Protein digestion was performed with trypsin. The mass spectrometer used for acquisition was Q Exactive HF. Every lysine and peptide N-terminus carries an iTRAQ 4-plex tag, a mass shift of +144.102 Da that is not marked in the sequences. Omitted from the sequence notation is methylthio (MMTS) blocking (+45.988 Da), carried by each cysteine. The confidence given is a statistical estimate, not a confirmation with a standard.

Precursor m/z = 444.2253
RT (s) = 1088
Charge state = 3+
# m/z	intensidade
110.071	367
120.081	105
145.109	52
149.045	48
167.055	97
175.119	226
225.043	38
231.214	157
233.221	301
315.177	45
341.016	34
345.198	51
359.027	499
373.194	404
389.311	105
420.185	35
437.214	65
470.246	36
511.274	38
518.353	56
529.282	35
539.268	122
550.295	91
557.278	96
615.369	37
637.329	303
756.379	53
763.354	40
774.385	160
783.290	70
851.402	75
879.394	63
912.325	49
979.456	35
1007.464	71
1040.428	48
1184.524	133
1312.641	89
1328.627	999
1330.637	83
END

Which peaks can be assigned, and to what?
- y_1 +R, 175.119
- y_3 +FD, 437.214
- y_4 +I, 550.295
- y_5 +S, 637.329
- y_6 +H, 774.385
- b_3 +GGN, 373.194
- b_4 +P, 470.246
- b_5 +S, 557.278
- y_3-NH3, 420.185
- y_6-H2O, 756.379
- b_5-H2O, 539.268
- b_7-H2O, 763.354
- a_3, 345.198
- a_5, 529.282
- imm(H), 110.071
- imm(F), 120.081
- intact tag, 145.109

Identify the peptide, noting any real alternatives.
GGNPSHSIFDR (0.99)

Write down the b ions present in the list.
b3, b4 and b5.

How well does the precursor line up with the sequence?
Error -0.5 ppm vs. calculated m/z 444.2255.

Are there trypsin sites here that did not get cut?
It has none.

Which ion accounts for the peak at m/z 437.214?
m/z 437.214, ion y_3, the last 3 residues (FDR), charge 1+.